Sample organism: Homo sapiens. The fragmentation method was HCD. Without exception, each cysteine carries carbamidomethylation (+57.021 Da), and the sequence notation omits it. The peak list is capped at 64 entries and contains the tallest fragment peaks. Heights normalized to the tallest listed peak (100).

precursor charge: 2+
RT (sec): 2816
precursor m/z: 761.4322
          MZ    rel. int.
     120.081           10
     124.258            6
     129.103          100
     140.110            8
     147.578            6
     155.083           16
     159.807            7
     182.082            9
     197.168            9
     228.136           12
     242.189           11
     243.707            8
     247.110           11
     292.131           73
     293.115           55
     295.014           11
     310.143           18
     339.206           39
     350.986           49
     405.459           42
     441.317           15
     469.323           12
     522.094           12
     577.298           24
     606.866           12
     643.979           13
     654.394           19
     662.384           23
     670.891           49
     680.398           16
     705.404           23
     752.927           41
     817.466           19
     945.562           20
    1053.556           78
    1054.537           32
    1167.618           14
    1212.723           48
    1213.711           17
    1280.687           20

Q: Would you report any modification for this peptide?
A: No modification to report.

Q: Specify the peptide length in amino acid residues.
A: Number of residues: 13.

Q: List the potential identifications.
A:
1) KLNLGQYKGPIQY [0.99]

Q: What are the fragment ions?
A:
- 182.082: y1
- 310.143: y2
- 577.298: y5
- 705.404: y6
- 1053.556: y9
- 1280.687: y11
- 242.189: b2
- 469.323: b4
- 654.394: b6
- 817.466: b7
- 945.562: b8
- 1212.723: b11
- 606.866: b11++
- 670.891: b12++
- 292.131: y2-H2O
- 293.115: y2-NH3
- 339.206: b3-NH3
- 662.384: b12-NH3++
- 752.927: parent-NH3++
- 155.083: GP internal
- 228.136: LN internal

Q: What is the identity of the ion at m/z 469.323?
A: That's b4 at m/z 469.323, in other words the first 4 residues (KLNL), charge 1+.

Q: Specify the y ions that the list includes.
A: y1, y2, y5, y6, y9 and y11.

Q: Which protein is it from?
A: E3 ubiquitin-protein ligase TRIM69 (TRIM69, Q86WT6), residues 296 to 308.

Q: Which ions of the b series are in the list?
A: b2, b4, b6, b7, b8, b11 and b12.